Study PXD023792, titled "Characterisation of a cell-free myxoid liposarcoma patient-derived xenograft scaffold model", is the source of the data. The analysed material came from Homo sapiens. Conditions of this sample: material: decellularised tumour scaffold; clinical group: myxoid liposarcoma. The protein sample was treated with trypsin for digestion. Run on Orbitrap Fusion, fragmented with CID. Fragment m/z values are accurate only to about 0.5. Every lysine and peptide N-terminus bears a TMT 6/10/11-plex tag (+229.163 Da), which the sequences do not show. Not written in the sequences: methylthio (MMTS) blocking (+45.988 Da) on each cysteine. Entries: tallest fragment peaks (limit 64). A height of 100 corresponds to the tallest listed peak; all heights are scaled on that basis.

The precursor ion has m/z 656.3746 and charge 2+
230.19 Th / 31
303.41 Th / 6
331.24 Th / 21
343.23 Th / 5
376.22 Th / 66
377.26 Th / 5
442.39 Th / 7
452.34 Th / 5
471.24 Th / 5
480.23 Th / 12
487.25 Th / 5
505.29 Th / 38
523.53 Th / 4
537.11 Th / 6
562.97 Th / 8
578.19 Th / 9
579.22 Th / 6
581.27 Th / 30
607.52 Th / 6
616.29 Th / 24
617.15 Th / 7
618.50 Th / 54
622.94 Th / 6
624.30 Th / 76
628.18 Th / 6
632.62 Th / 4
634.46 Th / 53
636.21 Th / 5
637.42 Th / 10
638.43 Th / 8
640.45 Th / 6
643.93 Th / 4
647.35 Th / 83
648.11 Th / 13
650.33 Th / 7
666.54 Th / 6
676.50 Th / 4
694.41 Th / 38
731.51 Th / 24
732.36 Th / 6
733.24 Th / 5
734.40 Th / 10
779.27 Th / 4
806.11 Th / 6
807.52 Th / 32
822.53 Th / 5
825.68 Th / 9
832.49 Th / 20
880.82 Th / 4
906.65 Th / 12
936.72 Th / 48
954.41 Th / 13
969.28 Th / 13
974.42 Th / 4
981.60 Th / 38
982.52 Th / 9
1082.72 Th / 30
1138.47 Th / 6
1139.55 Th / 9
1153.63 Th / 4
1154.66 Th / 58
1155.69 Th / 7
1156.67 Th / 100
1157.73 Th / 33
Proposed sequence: TCTLLEK, probability 0.99
PTMs: only the fixed ones
Theoretical neutral mass: 1310.7344 Da
Mass error: +0.2 ppm
Bond coverage: 6 of 6
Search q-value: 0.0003
Protein: Aspartyl/asparaginyl beta-hydroxylase (ASPH, Q12797)
Order not fixed by the main ion series: none
Assignments:
230.19 Th / 31 (unassigned)
303.41 Th / 6 (unassigned)
331.24 Th / 21 (b1)
343.23 Th / 5 (unassigned)
376.22 Th / 66 (y1)
377.26 Th / 5 (y1 13C)
442.39 Th / 7 (unassigned)
452.34 Th / 5 (a2)
471.24 Th / 5 (unassigned)
480.23 Th / 12 (b2)
487.25 Th / 5 (y2-18)
505.29 Th / 38 (y2)
523.53 Th / 4 (unassigned)
537.11 Th / 6 (unassigned)
562.97 Th / 8 (unassigned)
578.19 Th / 9 (unassigned)
579.22 Th / 6 (unassigned)
581.27 Th / 30 (b3)
607.52 Th / 6 (unassigned)
616.29 Th / 24 (unassigned)
617.15 Th / 7 (unassigned)
618.50 Th / 54 (y3)
622.94 Th / 6 (unassigned)
624.30 Th / 76 (unassigned)
628.18 Th / 6 (unassigned)
632.62 Th / 4 (unassigned)
634.46 Th / 53 (unassigned)
636.21 Th / 5 (unassigned)
637.42 Th / 10 (unassigned)
638.43 Th / 8 (unassigned)
640.45 Th / 6 (unassigned)
643.93 Th / 4 (unassigned)
647.35 Th / 83 (precursor-18^2+)
648.11 Th / 13 (unassigned)
650.33 Th / 7 (unassigned)
666.54 Th / 6 (unassigned)
676.50 Th / 4 (b4-18)
694.41 Th / 38 (b4)
731.51 Th / 24 (y4)
732.36 Th / 6 (y4 13C)
733.24 Th / 5 (unassigned)
734.40 Th / 10 (unassigned)
779.27 Th / 4 (unassigned)
806.11 Th / 6 (unassigned)
807.52 Th / 32 (b5)
822.53 Th / 5 (unassigned)
825.68 Th / 9 (unassigned)
832.49 Th / 20 (y5)
880.82 Th / 4 (unassigned)
906.65 Th / 12 (unassigned)
936.72 Th / 48 (unassigned)
954.41 Th / 13 (unassigned)
969.28 Th / 13 (unassigned)
974.42 Th / 4 (unassigned)
981.60 Th / 38 (y6)
982.52 Th / 9 (y6 13C)
1082.72 Th / 30 (unassigned)
1138.47 Th / 6 (unassigned)
1139.55 Th / 9 (unassigned)
1153.63 Th / 4 (unassigned)
1154.66 Th / 58 (unassigned)
1155.69 Th / 7 (unassigned)
1156.67 Th / 100 (unassigned)
1157.73 Th / 33 (unassigned)